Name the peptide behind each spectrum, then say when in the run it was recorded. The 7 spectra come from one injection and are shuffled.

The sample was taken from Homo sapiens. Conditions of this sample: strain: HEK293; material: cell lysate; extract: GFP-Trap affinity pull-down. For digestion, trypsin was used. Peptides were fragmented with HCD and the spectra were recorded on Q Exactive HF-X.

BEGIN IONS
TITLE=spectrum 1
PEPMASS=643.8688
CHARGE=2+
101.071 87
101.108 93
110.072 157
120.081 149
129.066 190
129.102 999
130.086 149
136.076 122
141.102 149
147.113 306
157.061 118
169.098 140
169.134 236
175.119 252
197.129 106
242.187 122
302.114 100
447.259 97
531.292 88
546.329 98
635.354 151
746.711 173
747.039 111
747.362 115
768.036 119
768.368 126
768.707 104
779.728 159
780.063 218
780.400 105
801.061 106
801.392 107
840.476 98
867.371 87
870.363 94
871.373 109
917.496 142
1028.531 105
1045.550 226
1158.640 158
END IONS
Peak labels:
y1 147.113
y4 447.259
y5 546.329
y8 917.496
y9 1045.550
y10 1158.640
b2 242.187
b7 840.476
y1-H2O 129.102
y1-NH3 130.086
y9-NH3 1028.531
a1 101.108
p-NH3++ 635.354
Q immonium 101.071
Candidate sequences:
* KLQEEIVNSVK | confident, 99%
Recorded at 34.8 min

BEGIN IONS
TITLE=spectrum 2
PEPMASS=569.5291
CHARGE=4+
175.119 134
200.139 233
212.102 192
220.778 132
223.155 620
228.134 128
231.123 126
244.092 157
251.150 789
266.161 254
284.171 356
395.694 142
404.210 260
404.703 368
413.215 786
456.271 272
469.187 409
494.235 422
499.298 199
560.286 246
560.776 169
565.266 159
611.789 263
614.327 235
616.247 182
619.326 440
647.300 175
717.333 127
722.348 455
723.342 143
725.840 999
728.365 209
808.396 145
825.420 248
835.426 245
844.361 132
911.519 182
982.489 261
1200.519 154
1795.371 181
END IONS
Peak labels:
y2 284.171
y4 499.298
y5 614.327
y6 728.365
y7 825.420
y7++ 413.215
y11++ 647.300
b2 251.150
b4 494.235
b6 722.348
b7 835.426
b8 982.489
b9++ 560.286
b10++ 611.789
b12++ 725.840
y2-H2O 266.161
y7-NH3 808.396
y7-H2O++ 404.210
y7-NH3++ 404.703
b12-NH3++ 717.333
a2 223.155
p-NH3++++ 565.266
int LN-CO 200.139
int PN 212.102
int LN 228.134
int NE 244.092
int HCID 469.187
Candidate sequences:
* HLNEIDLFHCIDPNDSKHK | confident, 99%
Recorded at 52.8 min

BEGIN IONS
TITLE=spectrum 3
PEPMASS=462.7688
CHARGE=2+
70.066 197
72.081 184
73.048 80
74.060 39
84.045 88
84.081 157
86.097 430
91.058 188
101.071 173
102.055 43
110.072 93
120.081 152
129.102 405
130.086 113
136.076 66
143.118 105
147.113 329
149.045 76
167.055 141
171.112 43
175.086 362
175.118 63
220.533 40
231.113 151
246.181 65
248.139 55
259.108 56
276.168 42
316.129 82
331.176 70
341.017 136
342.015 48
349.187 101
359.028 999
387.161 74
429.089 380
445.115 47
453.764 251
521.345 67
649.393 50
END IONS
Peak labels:
y1 147.113
y2 246.181
y4 521.345
y5 649.393
y1-H2O 129.102
y1-NH3 130.086
b2-NH3 259.108
b3-NH3 387.161
b5-H2O++ 331.176
a1 101.071
a2 248.139
p-H2O++ 453.764
V immonium 72.081
Q-NH3 immonium 84.045
K-NH3 immonium 84.081
F immonium 120.081
Candidate sequences:
* QFQFKVK | probable, 95%
Recorded at 32.8 min

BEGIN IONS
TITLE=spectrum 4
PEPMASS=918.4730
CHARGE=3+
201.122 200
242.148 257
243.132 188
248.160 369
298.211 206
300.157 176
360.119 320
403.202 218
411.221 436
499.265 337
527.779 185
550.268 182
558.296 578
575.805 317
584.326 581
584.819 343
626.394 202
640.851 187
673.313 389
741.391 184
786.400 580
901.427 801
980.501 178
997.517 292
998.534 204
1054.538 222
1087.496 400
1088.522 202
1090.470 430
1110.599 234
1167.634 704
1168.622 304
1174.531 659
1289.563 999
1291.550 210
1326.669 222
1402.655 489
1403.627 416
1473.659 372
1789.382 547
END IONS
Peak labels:
y2 248.160
y3 411.221
y4 558.296
y5 673.313
y6 786.400
y7 901.427
y8 1087.496
y9 1174.531
y10 1289.563
y11 1402.655
b3 298.211
b6 626.394
b9 997.517
b9++ 499.265
b10 1110.599
b11 1167.634
b11++ 584.326
b9-NH3 980.501
b11-NH3++ 575.805
int GLA 242.148
int LE 243.132
Candidate sequences:
* LALEKANQELGLALDSWDLDFYTK | confident, 99%
Recorded at 95.5 min

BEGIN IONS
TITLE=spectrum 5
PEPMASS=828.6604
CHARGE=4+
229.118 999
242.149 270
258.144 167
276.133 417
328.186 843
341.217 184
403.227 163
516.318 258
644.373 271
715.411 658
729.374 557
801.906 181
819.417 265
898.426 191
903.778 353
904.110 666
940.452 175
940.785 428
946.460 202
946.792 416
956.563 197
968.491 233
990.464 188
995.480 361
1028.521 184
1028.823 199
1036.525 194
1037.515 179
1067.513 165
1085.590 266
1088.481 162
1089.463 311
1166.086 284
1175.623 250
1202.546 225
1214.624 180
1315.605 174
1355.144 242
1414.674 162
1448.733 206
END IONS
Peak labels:
y3 403.227
y4 516.318
y5 644.373
y6 715.411
y8 956.563
y9 1085.590
y10 1214.624
y12 1448.733
y17++ 1036.525
y20++ 1166.086
y23++ 1355.144
y23+++ 903.778
y24+++ 946.460
y25+++ 995.480
y26+++ 1028.521
b2 229.118
b3 328.186
y2-NH3 258.144
int QL 242.149
int FQ 276.133
y23+++ M+1 904.110
y24+++ M+1 946.792
Candidate sequences:
* LDVFQSYQSATHEQTKAYEEQLAQLQQK | confident, 99%
Recorded at 69.2 min

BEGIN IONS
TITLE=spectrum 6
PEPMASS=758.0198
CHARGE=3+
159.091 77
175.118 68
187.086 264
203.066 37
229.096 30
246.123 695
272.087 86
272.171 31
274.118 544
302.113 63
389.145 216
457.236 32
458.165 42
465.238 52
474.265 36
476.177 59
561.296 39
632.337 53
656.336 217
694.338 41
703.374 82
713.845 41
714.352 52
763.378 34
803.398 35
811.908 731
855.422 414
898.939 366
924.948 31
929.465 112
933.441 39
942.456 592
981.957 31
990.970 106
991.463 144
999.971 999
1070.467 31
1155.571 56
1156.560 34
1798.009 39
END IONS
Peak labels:
y1 175.118
y4 474.265
y5 561.296
y6 632.337
y7 703.374
y9 929.465
y9++ 465.238
y11 1155.571
y12++ 656.336
y13++ 713.845
y14++ 763.378
y15++ 811.908
y16++ 855.422
y17++ 898.939
y18++ 942.456
y19++ 999.971
b2 274.118
b3 389.145
b4 476.177
y4-NH3 457.236
y15-NH3++ 803.398
y18-H2O++ 933.441
y19-H2O++ 990.970
y19-NH3++ 991.463
b4-H2O 458.165
a2 246.123
int DS 203.066
int WD 302.113
W immonium 159.091
y13++ M+1 714.352
Candidate sequences:
* SWDSSSPVDRPEPEAASPTTR | confident, 99%
Recorded at 42.7 min

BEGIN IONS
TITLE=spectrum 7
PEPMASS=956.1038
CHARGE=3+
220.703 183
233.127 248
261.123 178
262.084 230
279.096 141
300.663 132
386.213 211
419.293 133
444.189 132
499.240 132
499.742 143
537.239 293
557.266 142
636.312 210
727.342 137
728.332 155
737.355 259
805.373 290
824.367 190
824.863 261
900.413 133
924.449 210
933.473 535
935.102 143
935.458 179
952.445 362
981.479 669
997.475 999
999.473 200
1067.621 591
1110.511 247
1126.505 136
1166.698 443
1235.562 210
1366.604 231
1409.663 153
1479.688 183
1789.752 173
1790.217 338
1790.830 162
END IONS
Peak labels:
y5 537.239
y6 636.312
y7 737.355
y8 900.413
y9 997.475
y9++ 499.240
y10 1126.505
b2 279.096
b6 805.373
b7 952.445
b9 1235.562
b10 1366.604
b11 1479.688
y4-CH4SO 386.213
y9-CH4SO 933.473
a7 924.449
y9++ M+1 499.742
Candidate sequences:
* YDEQIRFPWMLNM[Oxidation]EPYTVSGM[Oxidation]AR | confident, 98%
Recorded at 81.7 min